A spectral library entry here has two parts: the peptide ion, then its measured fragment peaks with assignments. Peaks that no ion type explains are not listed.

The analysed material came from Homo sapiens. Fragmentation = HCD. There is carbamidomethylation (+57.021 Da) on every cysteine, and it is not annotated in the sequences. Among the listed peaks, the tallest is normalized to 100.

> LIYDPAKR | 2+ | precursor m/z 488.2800
136.076 12 immonium Y
175.119 12 y1
199.180 72 a2
227.175 23 b2
236.155 8 y4++
251.102 3 YD-CO internal
279.097 3 YD internal
293.668 1 y5++
297.191 1 PAK internal
375.200 13 y6++
431.742 8 y7++
454.278 4 y4-NH3
471.303 100 y4
586.329 16 y5
749.393 73 y6
862.478 6 y7
Confidence: 90%

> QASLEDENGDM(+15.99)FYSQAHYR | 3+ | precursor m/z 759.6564
101.071 29 a1
110.071 23 immonium H
120.081 48 immonium F
136.076 55 immonium Y
172.108 39 a2
173.129 34 SL-CO internal
175.120 70 y1
200.103 41 b2
201.124 46 SL internal
215.139 31 LE-CO internal
243.134 23 LE internal
287.136 23 b3
338.184 51 y2
383.194 25 b4-NH3
475.242 42 y3
546.278 43 y4
674.339 26 y5
753.651 29 prec-H2O+++
761.372 100 y6
874.849 32 y14++
924.433 64 y7
939.374 27 y15++
1071.500 38 y8
Confidence: 99%

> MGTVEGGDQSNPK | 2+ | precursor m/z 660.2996
104.053 17 immonium M
129.103 3 y1-H2O
173.129 23 TV-CO internal
183.113 4 TV-H2O internal
189.070 16 b2
201.124 17 TV internal
229.119 9 VE internal
244.166 29 y2
272.107 40 b3-H2O
290.117 37 b3
341.183 4 y3-NH3
358.207 10 y3
371.173 6 b4-H2O
445.241 9 y4
556.276 4 y5-NH3
573.297 11 y5
585.775 4 y12-H2O++
745.343 11 y7
802.369 100 y8
913.401 19 y9-H2O
931.413 86 y9
1030.482 18 y10
1031.480 20 y10 isotope
Confidence: 99%